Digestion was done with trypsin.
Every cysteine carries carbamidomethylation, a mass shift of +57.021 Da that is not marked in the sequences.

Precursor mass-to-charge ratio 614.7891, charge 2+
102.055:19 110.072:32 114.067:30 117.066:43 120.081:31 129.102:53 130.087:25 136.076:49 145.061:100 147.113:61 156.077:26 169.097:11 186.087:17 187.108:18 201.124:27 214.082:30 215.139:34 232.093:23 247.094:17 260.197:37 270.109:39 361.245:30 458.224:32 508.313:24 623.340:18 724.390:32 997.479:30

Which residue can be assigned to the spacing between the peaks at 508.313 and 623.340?
The step is 115.027; aspartate (D) has residue mass 115.027 and matches it.

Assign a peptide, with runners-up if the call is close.
- SGSGSETDFTLK, very high

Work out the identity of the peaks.
immonium E (102.055), a2 (117.066), immonium F (120.081), y1-H2O (129.102), y1-NH3 (130.087), b2 (145.061), y1 (147.113), b3-H2O (214.082), int. TL (215.139), b3 (232.093), y2 (260.197), y3 (361.245), y4 (508.313), y5 (623.340), y6 (724.390), y9 (997.479)

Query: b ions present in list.
b2 and b3.

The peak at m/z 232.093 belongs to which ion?
The signal at m/z 232.093 corresponds to b3, namely the first 3 residues (SGS), charge 1+.

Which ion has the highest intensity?
Ion b2 is the peak at m/z 145.061: the first 2 residues (SG), charge 1+.